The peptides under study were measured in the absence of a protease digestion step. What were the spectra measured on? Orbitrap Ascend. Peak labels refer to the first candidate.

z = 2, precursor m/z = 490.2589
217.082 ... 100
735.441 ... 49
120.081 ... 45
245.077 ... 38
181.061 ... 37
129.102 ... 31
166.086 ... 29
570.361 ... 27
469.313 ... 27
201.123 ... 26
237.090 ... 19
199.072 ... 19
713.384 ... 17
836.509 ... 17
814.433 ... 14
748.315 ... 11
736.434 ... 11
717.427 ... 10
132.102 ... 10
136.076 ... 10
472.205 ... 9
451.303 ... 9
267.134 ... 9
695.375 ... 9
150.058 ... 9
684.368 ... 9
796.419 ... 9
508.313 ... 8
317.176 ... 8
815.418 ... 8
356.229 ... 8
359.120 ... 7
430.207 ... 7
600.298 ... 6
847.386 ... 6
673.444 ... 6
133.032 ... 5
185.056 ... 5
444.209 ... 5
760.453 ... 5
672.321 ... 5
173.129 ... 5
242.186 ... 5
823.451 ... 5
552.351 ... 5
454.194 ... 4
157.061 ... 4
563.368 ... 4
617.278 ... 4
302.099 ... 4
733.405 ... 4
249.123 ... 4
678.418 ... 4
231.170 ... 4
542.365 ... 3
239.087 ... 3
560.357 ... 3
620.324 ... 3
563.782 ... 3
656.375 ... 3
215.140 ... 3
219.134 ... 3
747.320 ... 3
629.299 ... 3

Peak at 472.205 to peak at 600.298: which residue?
Observed 128.093, residue mass 128.095, matched to lysine (K).

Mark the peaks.
mz,ion
166.09,y1
267.13,y2
508.31,y4
678.42,y6
735.44,y7
245.08,b2
302.10,b3
359.12,b4
472.21,b5
600.30,b6
713.38,b7
814.43,b8
249.12,y2-H2O
717.43,y7-H2O
454.19,b5-H2O
695.38,b7-H2O
796.42,b8-H2O
217.08,a2
444.21,a5
215.14,int. LT
242.19,int. LK
356.23,int. GGLK
120.08,Imm-F

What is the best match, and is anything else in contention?
DEGGLKLTF (confidence 99%)